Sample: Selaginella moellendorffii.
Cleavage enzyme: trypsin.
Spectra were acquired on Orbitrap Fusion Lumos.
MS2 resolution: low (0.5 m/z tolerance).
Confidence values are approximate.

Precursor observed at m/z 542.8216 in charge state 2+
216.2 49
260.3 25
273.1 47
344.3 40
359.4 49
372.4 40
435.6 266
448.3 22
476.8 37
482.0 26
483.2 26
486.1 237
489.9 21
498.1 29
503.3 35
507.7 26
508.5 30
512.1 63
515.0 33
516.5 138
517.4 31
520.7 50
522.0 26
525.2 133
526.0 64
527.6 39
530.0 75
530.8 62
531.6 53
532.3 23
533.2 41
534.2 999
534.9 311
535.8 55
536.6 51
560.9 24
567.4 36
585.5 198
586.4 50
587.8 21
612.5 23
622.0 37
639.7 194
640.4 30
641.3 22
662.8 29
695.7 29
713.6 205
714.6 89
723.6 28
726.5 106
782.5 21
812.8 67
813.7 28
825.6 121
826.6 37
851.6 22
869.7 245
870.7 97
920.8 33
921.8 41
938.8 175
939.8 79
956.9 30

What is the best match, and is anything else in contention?
NTGVKPEVLK [almost certain]

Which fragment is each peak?
260.3 -> y2; 344.3 -> a4; 359.4 -> y3; 372.4 -> b4; 435.6 -> y8^2; 486.1 -> y9^2; 534.2 -> parent-18^2; 567.4 -> y5-18; 585.5 -> y5; 586.4 -> y5+i; 695.7 -> y6-18; 713.6 -> y6; 714.6 -> y6+i; 726.5 -> b7; 825.6 -> b8; 826.6 -> b8+i; 851.6 -> y8-18; 869.7 -> y8; 870.7 -> y8+i; 921.8 -> b9-17; 938.8 -> b9; 939.8 -> b9+i

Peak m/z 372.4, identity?
The annotation at m/z 372.4 is b4, which stands for the first 4 residues (NTGV), charge 1+.

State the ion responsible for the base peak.
The signal at m/z 534.2 is annotated parent-18^2: the whole peptide after loss of water.

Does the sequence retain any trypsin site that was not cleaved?
Zero.